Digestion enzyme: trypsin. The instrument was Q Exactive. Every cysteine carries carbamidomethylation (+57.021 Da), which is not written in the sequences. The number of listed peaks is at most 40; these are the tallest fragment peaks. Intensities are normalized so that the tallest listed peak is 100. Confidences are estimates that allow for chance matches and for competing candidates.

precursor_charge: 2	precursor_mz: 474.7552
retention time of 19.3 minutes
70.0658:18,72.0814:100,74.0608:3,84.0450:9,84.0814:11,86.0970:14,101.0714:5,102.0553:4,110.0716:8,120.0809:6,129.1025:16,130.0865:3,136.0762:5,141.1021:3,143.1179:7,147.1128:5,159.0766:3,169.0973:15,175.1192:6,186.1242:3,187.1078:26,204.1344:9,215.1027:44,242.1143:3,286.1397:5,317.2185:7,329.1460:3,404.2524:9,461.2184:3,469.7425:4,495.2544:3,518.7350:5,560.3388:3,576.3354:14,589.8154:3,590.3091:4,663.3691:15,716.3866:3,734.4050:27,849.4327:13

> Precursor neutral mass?
947.496 Da, where the mass equals 2 times (m/z − 1.00728).

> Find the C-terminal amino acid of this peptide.
K (lysine).

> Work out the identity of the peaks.
  147.1128 y1
  204.1344 y2
  317.2185 y3
  404.2524 y4
  576.3354 y6
  663.3691 y7
  734.4050 y8
  849.4327 y9
  215.1027 b2
  286.1397 b3
  129.1025 y1-H2O
  130.0865 y1-NH3
  186.1242 y2-H2O
  187.1078 a2
  159.0766 int AS
  72.0814 imm V
  74.0608 imm T
  84.0814 imm K-NH3
  86.0970 imm L/I

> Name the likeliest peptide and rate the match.
1. VDASTASIGK (confident)

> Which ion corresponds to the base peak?
The peak at m/z 72.0814 is the ion imm V, which here means the immonium ion of valine.

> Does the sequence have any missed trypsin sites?
No site was missed.